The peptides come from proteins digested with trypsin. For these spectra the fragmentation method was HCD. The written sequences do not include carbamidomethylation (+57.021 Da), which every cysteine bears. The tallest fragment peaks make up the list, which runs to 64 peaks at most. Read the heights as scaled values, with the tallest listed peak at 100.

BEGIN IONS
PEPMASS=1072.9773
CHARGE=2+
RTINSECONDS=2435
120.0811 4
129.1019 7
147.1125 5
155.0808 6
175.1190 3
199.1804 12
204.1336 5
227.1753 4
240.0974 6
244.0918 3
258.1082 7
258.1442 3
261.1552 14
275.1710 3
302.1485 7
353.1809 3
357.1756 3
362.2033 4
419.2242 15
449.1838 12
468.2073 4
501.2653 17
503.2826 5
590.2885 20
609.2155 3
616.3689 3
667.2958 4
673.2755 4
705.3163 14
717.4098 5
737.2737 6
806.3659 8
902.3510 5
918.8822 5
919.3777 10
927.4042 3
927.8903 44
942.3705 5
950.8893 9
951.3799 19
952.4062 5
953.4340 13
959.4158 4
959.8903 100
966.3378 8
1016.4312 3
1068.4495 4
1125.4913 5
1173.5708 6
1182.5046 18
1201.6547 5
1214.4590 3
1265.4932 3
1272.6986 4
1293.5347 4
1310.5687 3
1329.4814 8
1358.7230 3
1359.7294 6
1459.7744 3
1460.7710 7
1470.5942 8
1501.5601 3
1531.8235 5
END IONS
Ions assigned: 147.1125 y1 +K, 204.1336 y2 +G, 261.1552 y3 +G, 362.2033 y4 +T, 419.2242 y5 +G, 590.2885 y7 +GN, 705.3163 y8 +N(+0.98), 806.3659 y9 +T, 953.4340 y10 +F, 1068.4495 y11 +D, 1125.4913 y12 +G, 1182.5046 y13 +G, 1310.5687 y14 +Q, 1470.5942 y15 +C, 959.8903 y19 2+, 1016.4312 y20 2+ +I, 227.1753 b2 +II, 129.1019 y1-H2O, 1293.5347 y14-NH3, 902.3510 y18-H2O 2+, 927.8903 y19-CH4SO 2+, 950.8893 y19-H2O 2+, 951.3799 y19-NH3 2+, 199.1804 a2, 155.0808 int(PG), 302.1485 int(PGF), 449.1838 int(PGFM(+15.99)), 609.2155 int(PGFM(+15.99)C), 737.2737 int(PGFM(+15.99)CQ), 120.0811 immonium F
Best match: IIPGFM(+15.99)CQGGDFTN(+0.98)GNGTGGK (prob. 80%); IIP(+15.99)GFMCQGGDFTN(+0.98)GNGTGGK (prob. 15%)
The doubt is over which residue is modified.
Neutral mass: 2143.940 Da